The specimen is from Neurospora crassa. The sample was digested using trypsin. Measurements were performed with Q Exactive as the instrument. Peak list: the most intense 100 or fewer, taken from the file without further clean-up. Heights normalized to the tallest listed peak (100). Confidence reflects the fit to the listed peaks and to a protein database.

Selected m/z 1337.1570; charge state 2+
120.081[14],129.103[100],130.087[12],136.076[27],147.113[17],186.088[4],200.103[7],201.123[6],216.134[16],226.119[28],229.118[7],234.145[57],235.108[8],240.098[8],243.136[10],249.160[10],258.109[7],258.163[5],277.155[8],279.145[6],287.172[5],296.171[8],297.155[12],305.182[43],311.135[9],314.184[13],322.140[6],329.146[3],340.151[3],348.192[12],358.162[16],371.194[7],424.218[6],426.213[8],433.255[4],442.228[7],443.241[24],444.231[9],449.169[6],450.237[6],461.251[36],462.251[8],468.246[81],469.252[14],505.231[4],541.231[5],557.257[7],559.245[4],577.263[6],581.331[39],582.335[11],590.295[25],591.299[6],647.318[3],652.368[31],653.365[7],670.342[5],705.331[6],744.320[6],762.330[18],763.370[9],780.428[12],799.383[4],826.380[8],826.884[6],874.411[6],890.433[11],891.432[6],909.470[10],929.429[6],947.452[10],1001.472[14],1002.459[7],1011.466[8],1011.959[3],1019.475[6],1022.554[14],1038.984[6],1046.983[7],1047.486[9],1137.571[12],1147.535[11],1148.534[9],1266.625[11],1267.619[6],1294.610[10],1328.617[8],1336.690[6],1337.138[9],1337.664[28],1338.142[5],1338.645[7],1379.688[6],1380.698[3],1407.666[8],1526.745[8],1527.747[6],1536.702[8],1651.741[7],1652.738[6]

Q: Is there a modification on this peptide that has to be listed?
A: No, none.

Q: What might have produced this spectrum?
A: ANKFEGDKEQFLEDLEQALYASK
P(correct): 0.99

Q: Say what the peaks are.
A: y1+ (147.113) | y2+ (234.145) | y3+ (305.182) | y4+ (468.246) | y5+ (581.331) | y6+ (652.368) | y7+ (780.428) | y8+ (909.470) | y9+ (1022.554) | y10+ (1137.571) | y11+ (1266.625) | y12+ (1379.688) | y13+ (1526.745) | b2+ (186.088) | b3+ (314.184) | b4+ (461.251) | b5+ (590.295) | b6+ (647.318) | b7+ (762.330) | b8+ (890.433) | b9+ (1019.475) | b10+ (1147.535) | b11+ (1294.610) | b12+ (1407.666) | b14+ (1651.741) | b14++ (826.380) | b16++ (947.452) | b17++ (1011.466) | b18++ (1046.983) | y1-H2O+ (129.103) | y1-NH3+ (130.087) | y2-H2O+ (216.134) | y3-H2O+ (287.172) | y4-H2O+ (450.237) | b3-H2O+ (296.171) | b3-NH3+ (297.155) | b4-H2O+ (443.241) | b4-NH3+ (444.231) | b7-H2O+ (744.320) | b9-H2O+ (1001.472) | b9-NH3+ (1002.459) | b15-NH3++ (874.411) | a4+ (433.255) | prec-NH3++ (1328.617) | int QA (200.103) | int DL-CO (201.123) | int DL (229.118) | int YA (235.108) | int EQ-H2O (240.098) | int LE (243.136) | int LY-CO (249.160) | int EQ (258.109) | int LY (277.155) | int EQA-H2O (311.135) | int YAS (322.140) | int EQA (329.146) | int LED-H2O (340.151) | int ALY (348.192) | int LED (358.162) | int LEQ (371.194) | int LEQA (442.228) | int FEGD (449.169) | int FLED (505.231) | imm. F (120.081) | imm. Y (136.076) | b4+ isotope (462.251) | y4+ isotope (469.252) | y5+ isotope (582.335) | b5+ isotope (591.299) | b14++ isotope (826.884) | b8+ isotope (891.432) | b17++ isotope (1011.959) | b18++ isotope (1047.486) | b10+ isotope (1148.534) | y11+ isotope (1267.619) | y12+ isotope (1380.698) | y13+ isotope (1527.747) | b14+ isotope (1652.738)

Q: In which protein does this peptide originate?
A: 6-phosphogluconate dehydrogenase, decarboxylating (ppm-2, Q7SFZ4), residues 311 to 333.

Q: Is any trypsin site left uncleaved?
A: 2, after K3 and K8.

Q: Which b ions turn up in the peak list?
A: b2, b3, b4, b5, b6, b7, b8, b9, b10, b11, b12, b14, b16, b17 and b18.

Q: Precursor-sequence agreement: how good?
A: The calculated m/z equals 1337.1558; accordingly, the error equals +0.9 ppm.